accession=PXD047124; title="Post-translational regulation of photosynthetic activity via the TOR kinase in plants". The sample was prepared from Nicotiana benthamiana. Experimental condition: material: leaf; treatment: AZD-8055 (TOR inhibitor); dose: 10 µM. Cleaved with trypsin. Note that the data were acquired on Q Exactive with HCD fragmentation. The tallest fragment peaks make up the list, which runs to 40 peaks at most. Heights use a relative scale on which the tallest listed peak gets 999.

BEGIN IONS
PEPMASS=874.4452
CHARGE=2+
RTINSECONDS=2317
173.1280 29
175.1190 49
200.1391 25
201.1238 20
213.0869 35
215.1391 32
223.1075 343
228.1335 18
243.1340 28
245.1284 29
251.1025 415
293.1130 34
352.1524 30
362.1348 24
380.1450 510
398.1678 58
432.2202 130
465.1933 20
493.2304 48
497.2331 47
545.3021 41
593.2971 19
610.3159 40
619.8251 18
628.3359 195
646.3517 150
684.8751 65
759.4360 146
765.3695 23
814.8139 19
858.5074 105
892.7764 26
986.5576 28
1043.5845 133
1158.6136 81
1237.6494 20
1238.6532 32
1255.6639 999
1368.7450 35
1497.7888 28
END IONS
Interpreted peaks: 175.1190 -> y(1) +R, 432.2202 -> y(4) +GAE, 545.3021 -> y(5) +I, 646.3517 -> y(6) +T, 759.4360 -> y(7) +I, 858.5074 -> y(8) +V, 986.5576 -> y(9) +Q, 1043.5845 -> y(10) +G, 1158.6136 -> y(11) +D, 1255.6639 -> y(12) +P, 628.3359 -> y(12)^2, 1368.7450 -> y(13) +L, 684.8751 -> y(13)^2, 1497.7888 -> y(14) +E, 251.1025 -> b(2) +SY, 380.1450 -> b(3) +E, 493.2304 -> b(4) +L, 1237.6494 -> y(12)-H2O, 619.8251 -> y(12)-NH3^2, 362.1348 -> b(3)-H2O, 223.1075 -> a(2), 352.1524 -> a(3), 200.1391 -> int. QV-CO, 213.0869 -> int. PD, 215.1391 -> int. IT, 228.1335 -> int. QV, 243.1340 -> int. EL, 293.1130 -> int. YE, 398.1678 -> int. PDGQ, 497.2331 -> int. PDGQV, 610.3159 -> int. PDGQVI
ID: SYELPDGQVITIGAER, 99%
PTMs: none | Formula: C76H122N20O27 | Share of listed intensity explained: 95% | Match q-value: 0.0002